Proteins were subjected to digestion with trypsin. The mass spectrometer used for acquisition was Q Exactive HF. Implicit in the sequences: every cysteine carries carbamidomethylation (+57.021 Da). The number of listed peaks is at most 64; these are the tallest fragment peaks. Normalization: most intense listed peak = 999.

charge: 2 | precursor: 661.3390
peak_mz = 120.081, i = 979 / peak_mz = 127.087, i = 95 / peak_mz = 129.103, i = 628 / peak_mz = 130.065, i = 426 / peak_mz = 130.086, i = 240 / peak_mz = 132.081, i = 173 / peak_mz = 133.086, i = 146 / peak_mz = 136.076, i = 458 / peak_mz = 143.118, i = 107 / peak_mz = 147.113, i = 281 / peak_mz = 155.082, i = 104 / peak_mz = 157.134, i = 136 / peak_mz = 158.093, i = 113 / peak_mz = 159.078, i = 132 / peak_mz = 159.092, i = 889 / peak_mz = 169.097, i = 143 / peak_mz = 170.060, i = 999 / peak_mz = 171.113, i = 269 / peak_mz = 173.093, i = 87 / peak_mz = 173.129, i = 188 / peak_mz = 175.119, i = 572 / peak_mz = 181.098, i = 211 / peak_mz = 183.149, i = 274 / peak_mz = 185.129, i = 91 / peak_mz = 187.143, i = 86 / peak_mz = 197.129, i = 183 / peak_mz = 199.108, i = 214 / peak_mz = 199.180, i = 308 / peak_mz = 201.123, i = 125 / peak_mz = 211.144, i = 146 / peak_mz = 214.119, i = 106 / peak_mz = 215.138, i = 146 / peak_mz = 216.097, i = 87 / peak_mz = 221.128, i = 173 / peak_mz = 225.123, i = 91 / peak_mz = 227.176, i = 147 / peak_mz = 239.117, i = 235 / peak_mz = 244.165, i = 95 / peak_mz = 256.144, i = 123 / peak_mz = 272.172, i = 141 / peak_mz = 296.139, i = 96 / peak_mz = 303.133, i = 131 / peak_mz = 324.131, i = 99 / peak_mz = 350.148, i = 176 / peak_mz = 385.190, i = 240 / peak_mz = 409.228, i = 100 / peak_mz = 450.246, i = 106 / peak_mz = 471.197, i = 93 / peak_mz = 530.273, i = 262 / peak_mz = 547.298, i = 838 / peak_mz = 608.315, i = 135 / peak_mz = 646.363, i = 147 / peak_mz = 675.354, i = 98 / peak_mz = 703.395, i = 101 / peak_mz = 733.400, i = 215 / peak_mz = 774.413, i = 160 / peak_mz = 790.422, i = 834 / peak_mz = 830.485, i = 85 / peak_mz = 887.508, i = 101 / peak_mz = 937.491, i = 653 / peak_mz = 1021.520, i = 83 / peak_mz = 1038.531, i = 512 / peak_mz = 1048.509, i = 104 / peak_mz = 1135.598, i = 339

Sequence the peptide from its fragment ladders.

Precursor m/z 661.3390, charge 2+, neutral mass 1320.663 Da.

Here is the y series, read from the C-terminus and starting from water plus a proton (19.018):
y1 175.119: +156.101 = R
y 450.246: +275.127 = possibly F + Q, or K + M(+15.99) (order not shown)
y 547.298: +97.052 = P
y 646.363: +99.065 = V
y 733.400: +87.037 = S
y 790.422: +57.022 = G
y 937.491: +147.069 = F
y 1038.531: +101.040 = T
y 1135.598: +97.067 = P
MH+ - last y ion: 186.07 = W

Putting the steps together: WPTFGSVP[275.127]R. This is not a full sequence.

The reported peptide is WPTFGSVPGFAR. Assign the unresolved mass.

- GFA: calculated 275.127, observed 275.127
Whole peptide: calculated 1320.662 Da, measured 1320.663.

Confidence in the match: very strong
Peaks accounted for: 120.081 is imm F, 127.087 is PG-28 internal, 155.082 is PG internal, 158.093 is y1-17, 159.092 is imm W, 171.113 is PT-28 internal, 175.119 is y1, 181.098 is PT-18 internal, 197.129 is VP internal, 199.108 is PT internal, 256.144 is a2, 385.190 is b3, 450.246 is y4, 530.273 is y5-17, 547.298 is y5, 646.363 is y6, 733.400 is y7, 790.422 is y8, 937.491 is y9, 1021.520 is y10-17, 1038.531 is y10, 1135.598 is y11